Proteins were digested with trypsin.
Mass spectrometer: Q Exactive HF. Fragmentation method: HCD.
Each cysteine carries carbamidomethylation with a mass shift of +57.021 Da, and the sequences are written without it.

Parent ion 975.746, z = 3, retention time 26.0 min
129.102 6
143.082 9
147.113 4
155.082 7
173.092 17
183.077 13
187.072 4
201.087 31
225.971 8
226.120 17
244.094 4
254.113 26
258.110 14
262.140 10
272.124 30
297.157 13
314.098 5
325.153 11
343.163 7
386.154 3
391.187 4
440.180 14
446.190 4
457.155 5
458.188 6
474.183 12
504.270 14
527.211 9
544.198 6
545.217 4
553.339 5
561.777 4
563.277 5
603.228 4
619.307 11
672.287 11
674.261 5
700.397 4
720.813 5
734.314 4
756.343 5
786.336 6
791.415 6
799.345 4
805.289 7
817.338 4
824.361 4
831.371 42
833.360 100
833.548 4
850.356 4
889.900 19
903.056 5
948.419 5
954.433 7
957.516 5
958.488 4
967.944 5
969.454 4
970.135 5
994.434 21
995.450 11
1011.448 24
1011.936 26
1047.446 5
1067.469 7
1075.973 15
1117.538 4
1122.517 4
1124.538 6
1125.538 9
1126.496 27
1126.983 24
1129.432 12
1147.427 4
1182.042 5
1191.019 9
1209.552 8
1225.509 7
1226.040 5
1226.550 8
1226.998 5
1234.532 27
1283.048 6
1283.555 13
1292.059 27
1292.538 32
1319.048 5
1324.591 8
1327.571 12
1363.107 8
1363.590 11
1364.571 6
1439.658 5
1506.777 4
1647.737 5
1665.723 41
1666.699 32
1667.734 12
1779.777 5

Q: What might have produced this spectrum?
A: EAAADSETENELPEDDSKYPDDLEDK
Match confidence: very high

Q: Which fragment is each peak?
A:
147.113  y1
262.140  y2
391.187  y3
504.270  y4
734.314  y6
831.371  y7
994.434  y8
1122.517  y9
561.777  y9 2+
1209.552  y10
1324.591  y11
1665.723  y14
833.360  y14 2+
889.900  y15 2+
954.433  y16 2+
1011.448  y17 2+
1075.973  y18 2+
1126.496  y19 2+
1191.019  y20 2+
1234.532  y21 2+
1292.059  y22 2+
1327.571  y23 2+
201.087  b2
272.124  b3
343.163  b4
458.188  b5
545.217  b6
674.261  b7
1147.427  b11
129.102  y1-H2O
824.361  y14-H2O 2+
1067.469  y18-NH3 2+
1225.509  y21-H2O 2+
1283.048  y22-H2O 2+
1319.048  y23-NH3 2+
183.077  b2-H2O
254.113  b3-H2O
325.153  b4-H2O
440.180  b5-H2O
527.211  b6-H2O
1129.432  b11-H2O
173.092  a2
143.082  internal-AA
187.072  internal-AD
244.094  internal-EN
258.110  internal-AAD
446.190  internal-DDSK
457.155  internal-PEDD
474.183  internal-ETEN
672.287  internal-PEDDSK
1283.555  y22-H2O 2+ M+1